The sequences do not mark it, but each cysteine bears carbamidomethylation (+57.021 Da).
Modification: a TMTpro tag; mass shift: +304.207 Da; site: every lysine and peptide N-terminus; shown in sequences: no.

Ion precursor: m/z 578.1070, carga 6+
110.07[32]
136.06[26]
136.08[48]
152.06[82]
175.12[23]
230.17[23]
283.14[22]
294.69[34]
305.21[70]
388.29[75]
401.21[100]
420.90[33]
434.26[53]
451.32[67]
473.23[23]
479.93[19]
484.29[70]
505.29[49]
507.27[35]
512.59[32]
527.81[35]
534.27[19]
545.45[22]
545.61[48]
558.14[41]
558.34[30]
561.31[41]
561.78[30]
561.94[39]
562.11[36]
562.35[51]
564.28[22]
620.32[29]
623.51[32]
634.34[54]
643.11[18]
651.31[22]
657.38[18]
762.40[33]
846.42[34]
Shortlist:
* KDDSHS(+79.97)AEDS(+79.97)EDEKDDHK: 50%
* KDDS(+79.97)HS(+79.97)AEDSEDEKDDHK: 10%
The doubt is over which residue is modified.
Neutral mass: 3462.598 Da
Fragment ions under the best match:
110.07: H immonium
294.69: y2 2+
305.21: cleaved tag
401.21: y4-NH3 2+
451.32: y1
484.29: b3 2+
527.81: b4 2+
561.78: precursor-H3PO4 6+
561.94: precursor-H3PO4 6+ 13C
562.11: precursor-H3PO4 6+ 13C2

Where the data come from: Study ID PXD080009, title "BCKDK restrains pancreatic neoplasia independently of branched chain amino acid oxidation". Source species: Mus musculus. Sample details: material: pancreas tissue; extract: phosphopeptide enrichment (Fe-NTA). enzyme=trypsin. Instrument and fragmentation method: Orbitrap Fusion Lumos, HCD.